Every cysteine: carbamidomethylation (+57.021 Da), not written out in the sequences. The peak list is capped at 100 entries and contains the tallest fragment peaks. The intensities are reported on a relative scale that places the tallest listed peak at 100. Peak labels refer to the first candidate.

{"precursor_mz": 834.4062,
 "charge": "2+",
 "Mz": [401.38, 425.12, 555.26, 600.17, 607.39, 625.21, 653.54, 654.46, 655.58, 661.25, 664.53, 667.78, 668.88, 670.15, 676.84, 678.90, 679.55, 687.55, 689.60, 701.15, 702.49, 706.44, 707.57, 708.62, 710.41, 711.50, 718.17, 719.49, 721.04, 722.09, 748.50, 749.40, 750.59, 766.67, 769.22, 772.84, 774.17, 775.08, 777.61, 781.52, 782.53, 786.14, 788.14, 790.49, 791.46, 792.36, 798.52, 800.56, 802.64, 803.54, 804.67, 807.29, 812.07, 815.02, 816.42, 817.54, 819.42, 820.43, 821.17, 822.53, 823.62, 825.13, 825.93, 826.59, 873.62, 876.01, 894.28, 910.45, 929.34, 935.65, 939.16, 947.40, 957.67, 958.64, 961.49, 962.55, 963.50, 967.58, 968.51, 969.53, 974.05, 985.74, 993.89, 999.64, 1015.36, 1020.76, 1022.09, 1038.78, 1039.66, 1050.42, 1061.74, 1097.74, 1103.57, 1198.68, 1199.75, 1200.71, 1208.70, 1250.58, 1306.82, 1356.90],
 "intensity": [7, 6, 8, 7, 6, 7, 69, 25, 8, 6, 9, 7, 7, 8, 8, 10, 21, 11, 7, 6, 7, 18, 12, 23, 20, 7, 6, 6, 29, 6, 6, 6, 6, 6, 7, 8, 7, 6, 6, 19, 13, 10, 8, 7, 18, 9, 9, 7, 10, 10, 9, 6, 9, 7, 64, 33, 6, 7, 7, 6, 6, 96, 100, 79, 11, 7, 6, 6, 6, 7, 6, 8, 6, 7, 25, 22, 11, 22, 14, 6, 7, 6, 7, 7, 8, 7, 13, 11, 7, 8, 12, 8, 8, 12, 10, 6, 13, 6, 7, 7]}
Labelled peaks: 401.38 (y3 +LLR), 653.54 (y5 +HD), 710.41 (y6 +G), 781.52 (y7 +A), 967.58 (y9 +GE), 1198.68 (y11 +CA), 664.53 (y12^2 +E), 721.04 (y13^2 +L), 958.64 (b9), 1250.58 (b12-17), 825.13 (parent-18^2), 654.46 (y5 iso1), 711.50 (y6 iso1), 782.53 (y7 iso1), 968.51 (y9 iso1), 1199.75 (y11 iso1)
Assignment: QVLECAGEAGHDLLR (high)
PTMs: only the fixed ones
Formula: C69H114N22O24S
Calculated monoisotopic mass: 1666.8097 Da
Mass error: -7.1 ppm
Matched intensity: 27%
Backbone bonds with an ion: 8 of 14
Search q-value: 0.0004
Source protein: Uncharacterized protein (CHLRE_10g432400v5, A0A2K3D9Y3)
Protein positions: 792-806
Taxon: Chlamydomonas reinhardtii
Precursor neutral mass: 1666.798 Da
Residues the ladder does not order: Q1-V2, C5-A6, G7-E8, H11-D12, L13-R15

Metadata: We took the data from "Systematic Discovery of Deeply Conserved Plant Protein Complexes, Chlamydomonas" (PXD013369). The specimen is from Chlamydomonas reinhardtii. Experimental condition: run type: fraction series; strain: UTEX 2337 (cell wall-less); material: whole cells; extract: nuclear extract (CelLytic PN kit); method: size exclusion fractionation (BioSep-SEC-s4000), Orbitrap Fusion; fraction: 34. The sample was digested using trypsin. Fragment m/z values are accurate only to about 0.5.